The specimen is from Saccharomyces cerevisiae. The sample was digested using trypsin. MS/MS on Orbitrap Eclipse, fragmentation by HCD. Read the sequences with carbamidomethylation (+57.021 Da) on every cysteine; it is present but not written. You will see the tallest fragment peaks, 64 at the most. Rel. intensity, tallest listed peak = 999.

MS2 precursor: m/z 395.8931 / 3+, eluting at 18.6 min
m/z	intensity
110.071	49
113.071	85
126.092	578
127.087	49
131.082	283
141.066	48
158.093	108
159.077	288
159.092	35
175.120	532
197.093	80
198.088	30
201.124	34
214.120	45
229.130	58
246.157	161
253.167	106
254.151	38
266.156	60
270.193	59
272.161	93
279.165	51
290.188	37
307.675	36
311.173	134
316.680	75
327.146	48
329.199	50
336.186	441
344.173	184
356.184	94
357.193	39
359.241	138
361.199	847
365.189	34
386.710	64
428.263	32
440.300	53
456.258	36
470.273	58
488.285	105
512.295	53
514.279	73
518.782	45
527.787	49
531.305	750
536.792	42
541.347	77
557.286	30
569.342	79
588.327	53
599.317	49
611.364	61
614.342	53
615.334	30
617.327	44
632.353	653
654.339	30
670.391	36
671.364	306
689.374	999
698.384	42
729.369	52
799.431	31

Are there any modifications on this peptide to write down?
Yes, it is modified: acetylation on K3.

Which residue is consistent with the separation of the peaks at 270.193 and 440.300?
The gap comes to 170.107. The residue that fits is lysine (K) with acetylation, residue mass 170.106.

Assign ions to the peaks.
- y1, 175.120
- y2, 246.157
- y3, 359.241
- y4, 488.285
- y5, 617.327
- y8++, 536.792
- b2, 270.193
- b3, 440.300
- b4, 569.342
- b5, 698.384
- y1-NH3, 158.093
- y2-NH3, 229.130
- y4-H2O, 470.273
- y5-H2O, 599.317
- y8-H2O++, 527.787
- b2-NH3, 253.167
- b2-NH3++, 127.087
- a4, 541.347
- a5, 670.391
- Imm-K(ac)-NH3, 126.092

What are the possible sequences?
IRK[+42.0106]EEEIAR
Assignment confidence: almost certain, 99%

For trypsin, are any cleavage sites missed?
1 found, after R2.

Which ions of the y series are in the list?
y1, y2, y3, y4, y5 and y8.